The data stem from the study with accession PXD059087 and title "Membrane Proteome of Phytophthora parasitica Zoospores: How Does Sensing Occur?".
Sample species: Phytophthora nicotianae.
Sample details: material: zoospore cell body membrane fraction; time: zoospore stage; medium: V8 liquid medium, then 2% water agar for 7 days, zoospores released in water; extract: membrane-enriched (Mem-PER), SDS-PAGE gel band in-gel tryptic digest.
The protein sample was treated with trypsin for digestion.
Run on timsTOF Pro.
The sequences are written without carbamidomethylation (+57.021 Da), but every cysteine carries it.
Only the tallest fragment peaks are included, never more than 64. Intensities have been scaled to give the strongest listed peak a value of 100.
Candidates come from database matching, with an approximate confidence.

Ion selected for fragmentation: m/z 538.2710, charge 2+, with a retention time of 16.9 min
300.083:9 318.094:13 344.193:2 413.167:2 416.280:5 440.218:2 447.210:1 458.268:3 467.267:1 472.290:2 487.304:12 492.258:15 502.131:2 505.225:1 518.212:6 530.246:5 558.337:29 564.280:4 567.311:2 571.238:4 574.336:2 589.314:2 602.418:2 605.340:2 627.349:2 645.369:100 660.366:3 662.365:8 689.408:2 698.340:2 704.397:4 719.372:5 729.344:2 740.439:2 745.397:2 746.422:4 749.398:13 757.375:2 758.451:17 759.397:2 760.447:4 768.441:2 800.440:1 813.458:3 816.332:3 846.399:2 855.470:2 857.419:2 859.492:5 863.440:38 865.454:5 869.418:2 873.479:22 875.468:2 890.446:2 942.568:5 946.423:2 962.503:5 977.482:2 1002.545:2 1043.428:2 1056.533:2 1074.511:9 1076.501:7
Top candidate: DSDLSAAQLR (99%)
PTMs: none | Molecular formula: C43H74N14O18 | Monoisotopic mass: 1074.5306 Da | Error: -2.9 ppm | Backbone bonds with an ion: 5 of 9 | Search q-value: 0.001 | Protein's organism: Phytophthora nicotianae | Neutral mass: 1074.527 Da
Assigned peaks: b3-18 = 300.083; b3 = 318.094; b4-18 = 413.167; y4 = 487.304; b5 = 518.212; y5 = 558.337; b6-18 = 571.238; y6 = 645.369; y7-18 = 740.439; y7 = 758.451; y8-18 = 855.470; y8 = 873.479